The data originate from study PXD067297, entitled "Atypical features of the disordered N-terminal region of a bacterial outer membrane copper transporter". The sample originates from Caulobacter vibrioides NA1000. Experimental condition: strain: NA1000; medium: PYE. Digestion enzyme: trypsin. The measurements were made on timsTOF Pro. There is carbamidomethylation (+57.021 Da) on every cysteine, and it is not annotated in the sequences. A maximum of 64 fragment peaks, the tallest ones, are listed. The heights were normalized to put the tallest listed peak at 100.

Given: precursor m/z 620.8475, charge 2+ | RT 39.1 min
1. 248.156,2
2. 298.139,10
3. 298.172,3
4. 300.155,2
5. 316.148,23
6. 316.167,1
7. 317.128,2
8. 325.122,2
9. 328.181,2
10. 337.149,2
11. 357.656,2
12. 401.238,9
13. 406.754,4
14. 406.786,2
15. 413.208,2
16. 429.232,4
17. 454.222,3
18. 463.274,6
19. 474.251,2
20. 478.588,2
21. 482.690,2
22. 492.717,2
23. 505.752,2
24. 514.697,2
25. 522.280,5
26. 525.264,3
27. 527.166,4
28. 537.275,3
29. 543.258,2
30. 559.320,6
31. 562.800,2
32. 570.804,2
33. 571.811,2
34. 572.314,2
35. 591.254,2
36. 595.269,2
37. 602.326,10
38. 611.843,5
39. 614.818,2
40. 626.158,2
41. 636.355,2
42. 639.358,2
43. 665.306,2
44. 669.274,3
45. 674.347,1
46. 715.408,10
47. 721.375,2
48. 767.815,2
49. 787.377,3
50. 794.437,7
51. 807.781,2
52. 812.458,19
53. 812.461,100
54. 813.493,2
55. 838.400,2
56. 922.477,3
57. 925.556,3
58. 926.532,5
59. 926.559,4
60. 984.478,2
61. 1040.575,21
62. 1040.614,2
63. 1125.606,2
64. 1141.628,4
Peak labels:
  602.326 y5
  715.408 y6 +L
  812.461 y7 +P
  925.556 y8 +L
  463.274 y8^2
  1040.575 y9 +D
  1141.628 y10 +T
  316.148 b3 +VTD
  429.232 b4 +L
  794.437 y7-H2O
  562.800 y10-NH3^2
  298.139 b3-H2O
  401.238 a4
  611.843 parent-H2O^2
  300.155 internal DAL
  525.264 internal PLQDA
Top hit: VTDLPLQDALR (near certain, 99%)
PTMs: none; Formula: C54H93N15O18; Error: -1.5 ppm; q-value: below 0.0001; Organism: Caulobacter vibrioides; Order not fixed by the main ion series: Q7-R11